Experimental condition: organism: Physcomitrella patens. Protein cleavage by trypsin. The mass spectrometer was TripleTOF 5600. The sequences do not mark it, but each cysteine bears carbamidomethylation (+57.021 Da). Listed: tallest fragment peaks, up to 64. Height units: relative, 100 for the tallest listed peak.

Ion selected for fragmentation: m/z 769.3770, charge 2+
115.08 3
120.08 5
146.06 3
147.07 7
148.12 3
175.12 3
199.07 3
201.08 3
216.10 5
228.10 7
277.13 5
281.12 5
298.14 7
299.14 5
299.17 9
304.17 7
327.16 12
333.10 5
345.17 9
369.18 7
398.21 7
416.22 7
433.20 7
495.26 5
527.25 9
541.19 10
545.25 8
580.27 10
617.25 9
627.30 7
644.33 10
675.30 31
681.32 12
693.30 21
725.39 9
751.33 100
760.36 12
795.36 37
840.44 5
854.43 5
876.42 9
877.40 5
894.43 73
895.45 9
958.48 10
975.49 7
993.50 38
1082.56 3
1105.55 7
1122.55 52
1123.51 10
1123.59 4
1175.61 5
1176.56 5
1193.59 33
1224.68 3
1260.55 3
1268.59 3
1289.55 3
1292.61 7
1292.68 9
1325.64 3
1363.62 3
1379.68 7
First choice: ASSVAQ[Deamidated]VVNTFEER (confidence 99%)
Modified residues: deamidation on Q6 | Formula: C65H104N18O25 | Calculated mass: 1536.7420 Da | Precursor error: -1.7 ppm | Explained intensity: 57% | Observed mass: 1536.739 Da | Residues whose order the peaks leave open: A1-S2, S3-V4
Fragment annotation: 120.08 [immonium F]; 175.12 [y1]; 216.10 [NT internal]; 304.17 [y2]; 327.16 [b4-H2O]; 345.17 [b4]; 398.21 [b5-H2O]; 416.22 [b5]; 433.20 [y3]; 527.25 [b6-H2O]; 545.25 [b6]; 580.27 [y4]; 627.30 [b7-NH3]; 644.33 [b7]; 681.32 [y5]; 725.39 [b8-H2O]; 760.36 [parent-H2O++]; 795.36 [y6]; 876.42 [y7-H2O]; 877.40 [y7-NH3]; 894.43 [y7]; 958.48 [b10]; 975.49 [y8-H2O]; 993.50 [y8]; 1105.55 [b11]; 1122.55 [y9]; 1176.56 [y10-NH3]; 1193.59 [y10]; 1363.62 [b13]; 1379.68 [y12]